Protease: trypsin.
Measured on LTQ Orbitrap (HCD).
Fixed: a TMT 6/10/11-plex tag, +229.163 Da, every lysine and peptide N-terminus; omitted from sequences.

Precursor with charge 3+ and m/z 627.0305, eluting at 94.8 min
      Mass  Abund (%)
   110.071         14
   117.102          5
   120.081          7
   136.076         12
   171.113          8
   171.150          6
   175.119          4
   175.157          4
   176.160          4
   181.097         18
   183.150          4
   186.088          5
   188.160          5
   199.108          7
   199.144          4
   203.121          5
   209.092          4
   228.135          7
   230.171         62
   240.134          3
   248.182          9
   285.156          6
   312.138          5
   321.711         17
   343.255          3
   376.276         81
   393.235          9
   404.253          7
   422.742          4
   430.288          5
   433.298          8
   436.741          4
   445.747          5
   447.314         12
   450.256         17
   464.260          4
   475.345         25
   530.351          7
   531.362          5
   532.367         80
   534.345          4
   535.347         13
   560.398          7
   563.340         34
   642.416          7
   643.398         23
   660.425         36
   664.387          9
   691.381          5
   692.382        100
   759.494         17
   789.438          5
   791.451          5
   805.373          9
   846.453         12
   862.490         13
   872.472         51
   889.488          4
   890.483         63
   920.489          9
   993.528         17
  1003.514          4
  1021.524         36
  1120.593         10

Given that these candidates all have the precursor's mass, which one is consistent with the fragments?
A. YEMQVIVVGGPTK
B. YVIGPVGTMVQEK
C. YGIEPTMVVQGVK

C, sequence YGIEPTMVVQGVK. Matched b and y fragment ions: 3 for A, 2 for B and 13 for C.

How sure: 0.99
Peak identities: immonium Y at 136.076, internal GI at 171.113, internal VV-CO at 171.150, internal PT-H2O at 181.097, internal QG at 186.088, internal PT at 199.108, internal VV at 199.144, internal VQ at 228.135, intact tag at 230.171, internal VQG at 285.156, y1 at 376.276, b1 at 393.235, b2 at 450.256, y2 at 475.345, y3 at 532.367, a3 at 535.347, b3 at 563.340, y4-H2O at 642.416, y4-NH3 at 643.398, y4 at 660.425, a4 at 664.387, b4 at 692.382, y5 at 759.494, b5 at 789.438, a6 at 862.490, b6-H2O at 872.472, b6 at 890.483, a7 at 993.528, b7-H2O at 1003.514, b7 at 1021.524, b8 at 1120.593